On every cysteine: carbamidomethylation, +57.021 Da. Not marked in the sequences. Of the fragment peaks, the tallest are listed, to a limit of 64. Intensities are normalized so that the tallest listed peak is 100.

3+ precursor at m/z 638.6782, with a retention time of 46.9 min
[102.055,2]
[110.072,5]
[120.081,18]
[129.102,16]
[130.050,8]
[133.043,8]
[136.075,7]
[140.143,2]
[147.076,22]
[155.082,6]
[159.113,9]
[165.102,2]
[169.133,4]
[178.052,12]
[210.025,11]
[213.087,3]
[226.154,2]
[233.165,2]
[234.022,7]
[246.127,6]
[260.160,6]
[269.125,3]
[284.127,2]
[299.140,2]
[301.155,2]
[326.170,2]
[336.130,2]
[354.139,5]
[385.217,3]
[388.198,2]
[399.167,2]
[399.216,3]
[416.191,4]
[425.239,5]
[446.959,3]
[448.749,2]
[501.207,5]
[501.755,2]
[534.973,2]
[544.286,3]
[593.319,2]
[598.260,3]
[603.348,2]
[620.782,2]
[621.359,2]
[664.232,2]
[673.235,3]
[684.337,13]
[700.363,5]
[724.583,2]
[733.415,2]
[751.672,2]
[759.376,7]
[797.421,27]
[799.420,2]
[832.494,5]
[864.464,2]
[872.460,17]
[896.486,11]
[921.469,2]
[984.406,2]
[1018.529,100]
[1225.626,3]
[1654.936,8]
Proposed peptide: M[Oxidation]KPVPDLVPGNFKSQLQ
Match confidence: 95%
Modified residues: oxidation on M1
Theoretical neutral mass: 1913.0081 Da
Explained intensity: 57%
From protein: Fibrinogen alpha chain (FGA, P02671)
Location: 226-242
Species: Homo sapiens
Precursor neutral mass: 1913.013 Da
Annotation: 120.081 (F immonium), 130.050 (y1-NH3+), 147.076 (y1+), 155.082 (internal-PG), 213.087 (internal-PD), 226.154 (internal-KP), 260.160 (y2+), 269.125 (internal-PGN), 326.170 (internal-PDL), 399.216 (b7++), 416.191 (internal-PGNF), 425.239 (internal-VPDL), 448.749 (b8++), 544.286 (internal-PGNFK), 603.348 (y5+), 621.359 (internal-PVPDLV), 684.337 (b6+), 797.421 (b7+), 832.494 (b8-CH4SO+), 864.464 (y7+), 896.486 (b8+), 921.469 (y8+), 1018.529 (y9+)

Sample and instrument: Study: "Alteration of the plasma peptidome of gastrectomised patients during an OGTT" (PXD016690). The sample originates from Homo sapiens. Sample details: material: blood plasma; extract: acetonitrile precipitation and HLB solid-phase extraction (peptides). Enzyme field: none; sample not digested. Recorded on Q Exactive.